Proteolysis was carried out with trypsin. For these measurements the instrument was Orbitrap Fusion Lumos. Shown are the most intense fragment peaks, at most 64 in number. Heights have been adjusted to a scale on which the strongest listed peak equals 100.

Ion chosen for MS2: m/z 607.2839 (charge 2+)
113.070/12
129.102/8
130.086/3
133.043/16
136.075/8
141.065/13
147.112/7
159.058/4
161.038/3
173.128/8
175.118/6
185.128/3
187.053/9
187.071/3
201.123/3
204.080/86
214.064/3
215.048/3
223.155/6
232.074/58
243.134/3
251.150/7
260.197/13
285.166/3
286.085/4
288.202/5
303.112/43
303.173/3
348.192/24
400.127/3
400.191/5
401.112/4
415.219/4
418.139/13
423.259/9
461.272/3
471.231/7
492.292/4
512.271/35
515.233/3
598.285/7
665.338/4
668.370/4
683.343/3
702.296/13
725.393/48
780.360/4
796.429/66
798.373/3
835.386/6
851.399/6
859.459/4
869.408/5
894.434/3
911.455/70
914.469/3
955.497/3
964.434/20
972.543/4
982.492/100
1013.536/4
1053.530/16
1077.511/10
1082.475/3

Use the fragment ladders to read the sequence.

Precursor record: m/z 607.2839 | charge 2+ | neutral mass 1212.553 Da.

y series (read from the C-terminus; start 19.018, water plus a proton):
y? 415.219: +396.201 = unidentified residues
y? 512.271: +97.052 = P
y? 668.370: +156.099 = R
y? 725.393: +57.023 = G
y? 796.429: +71.036 = A
y? 911.455: +115.026 = D
y? 982.492: +71.037 = A
y? 1053.530: +71.038 = A
From: last y ion; to: whole peptide (MH+); difference: 160.03 = C(+57.02)

The b ladder begins at 1.007 (a proton) and is read from the N-terminus:
b2 232.074: +231.067 = a gap that could be A + C(+57.02)
b3 303.112: +71.038 = A
b4 418.139: +115.027 = D
b? 702.296: +284.157 = a gap that could be Q + R
b? 1082.475: +380.179 = unidentified residues
Final b -> MH+ less water: 113.07 = L/I

Given the precursor mass, the b ion at 1082.475 and the y ion at 415.219 break bonds that are 283.13 apart: a gap that could be P + W

These singly charged ions give only part of the sequence: C(cam)AADAGRP[283.13]L. I and L are not distinguished.

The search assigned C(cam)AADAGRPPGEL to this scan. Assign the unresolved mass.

283.13 Da is PGE, whose residues add up to 283.117.
Whole peptide: calculated 1212.556 Da, measured 1212.553.

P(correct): 99%
Ion assignments:
982.49: y10
204.08: a2
911.46: y9
796.43: y8
232.07: b2
725.39: y7
303.11: b3
512.27: y5
133.04: a1
1053.53: y11
418.14: b4
702.30: b7
598.29: precursor-18(2+)
400.19: int DAGR
415.22: y4
668.37: y6
187.07: int AD
285.17: int AGR
1082.48: b11
400.13: b4-18
894.43: y9-17
243.13: y2-18
214.06: b2-18